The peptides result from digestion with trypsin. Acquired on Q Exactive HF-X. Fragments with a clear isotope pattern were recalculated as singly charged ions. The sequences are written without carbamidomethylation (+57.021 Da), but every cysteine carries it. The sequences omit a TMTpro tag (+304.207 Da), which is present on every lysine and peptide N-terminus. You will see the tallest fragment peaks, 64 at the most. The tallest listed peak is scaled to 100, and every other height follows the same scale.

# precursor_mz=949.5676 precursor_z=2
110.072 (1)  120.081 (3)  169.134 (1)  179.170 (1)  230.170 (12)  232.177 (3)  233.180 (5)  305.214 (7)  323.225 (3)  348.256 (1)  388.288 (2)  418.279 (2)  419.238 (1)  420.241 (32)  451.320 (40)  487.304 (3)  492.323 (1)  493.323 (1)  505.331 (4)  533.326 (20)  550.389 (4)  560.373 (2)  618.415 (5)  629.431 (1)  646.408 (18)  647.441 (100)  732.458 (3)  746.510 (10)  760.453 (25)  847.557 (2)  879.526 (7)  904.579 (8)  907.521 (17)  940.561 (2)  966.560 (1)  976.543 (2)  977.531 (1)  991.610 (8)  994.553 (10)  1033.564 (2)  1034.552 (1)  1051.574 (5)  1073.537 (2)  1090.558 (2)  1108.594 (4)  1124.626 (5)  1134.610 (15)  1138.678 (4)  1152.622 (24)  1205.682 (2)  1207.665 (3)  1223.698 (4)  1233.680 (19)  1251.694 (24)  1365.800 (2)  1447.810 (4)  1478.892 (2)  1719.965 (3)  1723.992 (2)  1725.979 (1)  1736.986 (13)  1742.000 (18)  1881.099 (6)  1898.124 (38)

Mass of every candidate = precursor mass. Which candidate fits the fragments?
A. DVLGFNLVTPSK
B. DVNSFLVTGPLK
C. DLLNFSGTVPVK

(C)
Looking at matched b and y ions, we get 4 for A, 4 for B and 20 for C.

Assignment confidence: 99%
Fragment assignments: 647.44 -> y3, 451.32 -> y1, 1898.12 -> parent, 420.24 -> b1, 760.45 -> b4, 1251.69 -> b9, 1152.62 -> b8, 533.33 -> b2, 1233.68 -> b9-H2O, 646.41 -> b3, 907.52 -> b5, 1134.61 -> b8-H2O, 746.51 -> y4, 994.55 -> b6, 991.61 -> y7, 904.58 -> y6, 305.21 -> cleaved tag, 879.53 -> a5, 1051.57 -> b7, 1124.63 -> a8, 618.42 -> a3, 1223.70 -> a9, 505.33 -> a2, 1138.68 -> y8, 1447.81 -> b11, 550.39 -> y2, 732.46 -> a4, 120.08 -> imm. F, 487.30 -> y7-H2O^2+, 976.54 -> b6-H2O, 940.56 -> parent-H2O^2+, 847.56 -> y5, 1478.89 -> y11, 1033.56 -> b7-H2O, 1365.80 -> y10, 629.43 -> y3-H2O, 966.56 -> a6, 1034.55 -> b7-NH3, 977.53 -> b6-NH3